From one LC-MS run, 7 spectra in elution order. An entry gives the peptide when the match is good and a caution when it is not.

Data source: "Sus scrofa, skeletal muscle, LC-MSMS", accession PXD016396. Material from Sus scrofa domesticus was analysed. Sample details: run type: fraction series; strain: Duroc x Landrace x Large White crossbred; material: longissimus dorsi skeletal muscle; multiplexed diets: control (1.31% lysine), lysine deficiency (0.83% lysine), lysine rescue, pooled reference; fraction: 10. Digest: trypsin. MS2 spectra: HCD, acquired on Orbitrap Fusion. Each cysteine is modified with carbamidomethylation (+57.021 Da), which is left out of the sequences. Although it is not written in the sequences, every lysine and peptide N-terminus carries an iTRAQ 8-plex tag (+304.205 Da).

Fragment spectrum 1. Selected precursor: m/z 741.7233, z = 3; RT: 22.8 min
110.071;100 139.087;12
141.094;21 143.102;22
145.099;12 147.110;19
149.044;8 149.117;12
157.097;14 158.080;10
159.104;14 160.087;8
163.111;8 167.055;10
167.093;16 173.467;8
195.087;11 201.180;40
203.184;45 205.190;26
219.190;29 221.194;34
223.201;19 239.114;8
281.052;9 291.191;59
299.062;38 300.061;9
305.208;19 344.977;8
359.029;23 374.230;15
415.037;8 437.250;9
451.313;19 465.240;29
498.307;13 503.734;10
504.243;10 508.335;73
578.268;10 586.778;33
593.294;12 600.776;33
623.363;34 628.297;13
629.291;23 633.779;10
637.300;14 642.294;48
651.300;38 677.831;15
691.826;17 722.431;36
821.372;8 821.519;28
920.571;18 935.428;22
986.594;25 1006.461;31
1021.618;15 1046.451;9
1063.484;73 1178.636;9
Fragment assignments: 451.313: y1, 508.335: y2, 623.363: y3, 722.431: y4, 920.571: y6, 1021.618: y7, 465.240: b1, 593.294: b2, 821.372: b5, 935.428: b6, 1006.461: b7, 1063.484: b8, 600.776: b9^2, 651.300: b10^2, 1046.451: b8-NH3, 642.294: b10-H2O^2, 691.826: b11-H2O^2, 437.250: a1, 167.093: internal-GH-CO, 195.087: internal-GH, 239.114: internal-HT, 110.071: H immonium
Putative peptide: CQGGNNAGHTVVVDGK isolated at M+2
Est. probability: 0.99
Calculated monoisotopic mass: 2220.1531 Da
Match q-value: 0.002
Stretches of unproven order: G3-N5

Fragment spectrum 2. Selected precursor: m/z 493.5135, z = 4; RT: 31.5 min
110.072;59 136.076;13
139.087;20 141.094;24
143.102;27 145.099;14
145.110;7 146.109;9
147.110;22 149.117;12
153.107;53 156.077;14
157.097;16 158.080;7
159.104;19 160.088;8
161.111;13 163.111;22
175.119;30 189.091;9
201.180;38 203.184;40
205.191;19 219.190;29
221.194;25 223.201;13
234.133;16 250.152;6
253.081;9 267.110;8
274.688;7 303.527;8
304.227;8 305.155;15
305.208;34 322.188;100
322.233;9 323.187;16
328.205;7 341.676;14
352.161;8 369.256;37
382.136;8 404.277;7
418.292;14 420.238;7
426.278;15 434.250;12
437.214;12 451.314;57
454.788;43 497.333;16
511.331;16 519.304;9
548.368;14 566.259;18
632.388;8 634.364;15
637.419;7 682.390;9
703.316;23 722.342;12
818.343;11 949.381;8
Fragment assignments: 175.119: y1, 322.188: y2, 437.214: y3, 566.259: y4, 703.316: y5, 352.161: y5^2, 818.343: y6, 949.381: y7, 369.256: b1^2, 426.278: b2^2, 454.788: b3^2, 511.331: b4^2, 634.364: b6^2, 305.155: y2-NH3, 382.136: internal-DHE, 110.072: H immonium
Putative peptide: KNGLMDHEDFR isolated at M+1
Est. probability: 0.99
Calculated monoisotopic mass: 1969.0301 Da
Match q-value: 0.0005
Stretches of unproven order: none

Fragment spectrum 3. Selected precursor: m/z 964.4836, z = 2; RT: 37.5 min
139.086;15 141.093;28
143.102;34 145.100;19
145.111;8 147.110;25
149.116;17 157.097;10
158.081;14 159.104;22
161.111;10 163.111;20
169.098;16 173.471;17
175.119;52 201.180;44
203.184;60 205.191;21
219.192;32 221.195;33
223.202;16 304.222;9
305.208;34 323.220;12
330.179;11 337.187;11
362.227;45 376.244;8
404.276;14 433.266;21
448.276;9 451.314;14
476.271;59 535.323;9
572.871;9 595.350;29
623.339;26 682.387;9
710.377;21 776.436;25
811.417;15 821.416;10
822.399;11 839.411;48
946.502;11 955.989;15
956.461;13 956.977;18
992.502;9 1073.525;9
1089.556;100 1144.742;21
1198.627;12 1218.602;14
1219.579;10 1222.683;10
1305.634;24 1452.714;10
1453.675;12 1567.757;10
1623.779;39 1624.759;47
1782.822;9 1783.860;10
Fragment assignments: 175.119: y1, 776.436: y8, 992.502: y10, 1089.556: y11, 1218.602: y12, 1305.634: y13, 1452.714: y14, 362.227: b1, 476.271: b2, 623.339: b3, 710.377: b4, 839.411: b5, 330.179: y3-NH3, 821.416: b5-H2O, 822.399: b5-NH3, 448.276: a2, 595.350: a3, 682.387: a4, 955.989: parent-NH3^2
Putative peptide: GNFSEPSESTGAITAR
Est. probability: 0.99
Calculated monoisotopic mass: 1926.9590 Da
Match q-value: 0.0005
Stretches of unproven order: S7-E8, S9-A15

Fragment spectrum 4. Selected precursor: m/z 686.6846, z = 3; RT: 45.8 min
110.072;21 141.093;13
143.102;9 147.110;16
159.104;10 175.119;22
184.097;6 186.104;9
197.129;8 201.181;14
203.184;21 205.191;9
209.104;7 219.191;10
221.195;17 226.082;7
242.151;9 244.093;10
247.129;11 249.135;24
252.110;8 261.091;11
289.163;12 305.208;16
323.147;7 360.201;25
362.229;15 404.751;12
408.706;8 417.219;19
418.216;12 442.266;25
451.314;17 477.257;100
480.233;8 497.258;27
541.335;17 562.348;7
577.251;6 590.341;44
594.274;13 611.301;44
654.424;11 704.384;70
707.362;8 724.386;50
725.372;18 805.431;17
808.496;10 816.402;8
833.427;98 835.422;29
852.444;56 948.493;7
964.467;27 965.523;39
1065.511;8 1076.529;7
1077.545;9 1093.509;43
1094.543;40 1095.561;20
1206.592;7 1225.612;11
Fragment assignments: 175.119: y1, 289.163: y2, 360.201: y3, 497.258: y4, 249.135: y4^2, 611.301: y5, 724.386: y6, 852.444: y7, 965.523: y8, 1225.612: y10, 362.229: b1, 477.257: b2, 590.341: b3, 704.384: b4, 833.427: b5, 964.467: b6, 1093.509: b7, 1206.592: b8, 480.233: y4-NH3, 594.274: y5-NH3, 707.362: y6-NH3, 835.422: y7-NH3, 418.216: y7-NH3^2, 948.493: y8-NH3, 1077.545: y9-NH3, 816.402: b5-NH3, 562.348: a3, 805.431: a5, 1065.511: a7, 209.104: internal-HA, 226.082: internal-NE-H2O, 242.151: internal-IQ, 244.093: internal-NE, 252.110: internal-NH, 261.091: internal-EM, 323.147: internal-NHA, 110.072: H immonium
Putative peptide: GDLNEMEIQLNHANR
Est. probability: 0.99
Calculated monoisotopic mass: 2057.0267 Da
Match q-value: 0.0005
Stretches of unproven order: none

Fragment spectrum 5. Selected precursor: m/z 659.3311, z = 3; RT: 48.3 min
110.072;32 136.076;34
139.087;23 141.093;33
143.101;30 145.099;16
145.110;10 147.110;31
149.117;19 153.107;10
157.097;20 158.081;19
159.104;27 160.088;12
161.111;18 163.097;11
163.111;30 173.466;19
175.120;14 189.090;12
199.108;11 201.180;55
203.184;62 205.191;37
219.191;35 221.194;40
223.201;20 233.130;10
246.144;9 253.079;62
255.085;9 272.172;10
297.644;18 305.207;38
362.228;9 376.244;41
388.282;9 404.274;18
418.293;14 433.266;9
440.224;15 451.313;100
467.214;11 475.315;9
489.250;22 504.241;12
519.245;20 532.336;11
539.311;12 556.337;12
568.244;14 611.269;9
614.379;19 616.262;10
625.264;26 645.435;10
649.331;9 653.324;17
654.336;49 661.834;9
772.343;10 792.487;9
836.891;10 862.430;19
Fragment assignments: 451.313: y1, 614.379: y2, 661.834: y8^2, 376.244: b1, 539.311: b2, 654.336: b3, 653.324: parent-H2O^3, 136.076: Y immonium
Putative peptide: AYDLQSDNLYK, carrying a calcium ion in place of two protons (+37.947 Da) at an undetermined site
Est. probability: 0.45
Other possibilities: AYDLQSDNIYK with a calcium ion in place of two protons (+37.947 Da); the site is not settled [0.45]

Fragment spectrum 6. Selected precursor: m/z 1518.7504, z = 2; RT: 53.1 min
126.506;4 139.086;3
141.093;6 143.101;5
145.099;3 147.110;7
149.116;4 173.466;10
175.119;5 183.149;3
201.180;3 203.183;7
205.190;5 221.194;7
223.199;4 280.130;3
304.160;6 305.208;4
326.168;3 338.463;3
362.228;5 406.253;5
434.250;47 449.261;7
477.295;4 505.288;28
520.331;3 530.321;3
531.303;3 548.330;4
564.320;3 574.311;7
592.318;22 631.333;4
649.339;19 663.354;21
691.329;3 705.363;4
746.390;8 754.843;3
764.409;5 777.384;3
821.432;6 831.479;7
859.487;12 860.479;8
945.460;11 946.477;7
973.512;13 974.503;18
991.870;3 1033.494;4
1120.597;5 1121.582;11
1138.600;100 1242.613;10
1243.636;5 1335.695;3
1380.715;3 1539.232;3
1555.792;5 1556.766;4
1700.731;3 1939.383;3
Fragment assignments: 175.119: y1, 304.160: y2, 777.384: y7, 945.460: y9, 1242.613: y12, 362.228: b1, 449.261: b2, 548.330: b3, 663.354: b4, 764.409: b5, 821.432: b6, 530.321: b3-H2O, 746.390: b5-H2O, 520.331: a3
Putative peptide: GSVDTGPSSSLSTPSEPLSPASSLGEER isolated at M+1
Est. probability: 0.90
Calculated monoisotopic mass: 3034.4885 Da
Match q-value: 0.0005
Stretches of unproven order: P7-E16, P17-S19, P20-A21, S22-E26

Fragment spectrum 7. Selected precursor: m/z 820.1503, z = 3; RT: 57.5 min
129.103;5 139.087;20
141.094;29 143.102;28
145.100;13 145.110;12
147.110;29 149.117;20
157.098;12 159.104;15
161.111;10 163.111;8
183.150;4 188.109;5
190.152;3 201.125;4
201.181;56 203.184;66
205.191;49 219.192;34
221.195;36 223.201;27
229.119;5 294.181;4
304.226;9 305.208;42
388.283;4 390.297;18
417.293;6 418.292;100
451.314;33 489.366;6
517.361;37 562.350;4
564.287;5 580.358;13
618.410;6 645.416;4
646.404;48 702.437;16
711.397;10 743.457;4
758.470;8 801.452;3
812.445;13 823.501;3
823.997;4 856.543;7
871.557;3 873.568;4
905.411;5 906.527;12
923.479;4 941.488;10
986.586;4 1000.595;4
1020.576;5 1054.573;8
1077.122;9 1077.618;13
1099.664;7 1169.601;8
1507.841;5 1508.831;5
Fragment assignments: 451.314: y1, 580.358: y2, 711.397: y3, 812.445: y4, 941.488: y5, 1054.573: y6, 1169.601: y7, 801.452: y8^2, 906.527: y10^2, 1020.576: y12^2, 418.292: b1, 517.361: b2, 646.404: b3, 743.457: b4, 856.543: b5, 702.437: b7^2, 823.501: b9^2, 562.350: y2-H2O, 923.479: y5-H2O, 390.297: a1, 489.366: a2, 618.410: a3, 758.470: internal-PLKD, 871.557: internal-PLKDI, 1000.595: internal-PLKDIE, 823.997: b9^2 iso1
Putative peptide: IVEPLKDIETMEK isolated at M+1
Est. probability: 0.99
Calculated monoisotopic mass: 2456.4328 Da
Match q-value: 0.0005
Stretches of unproven order: none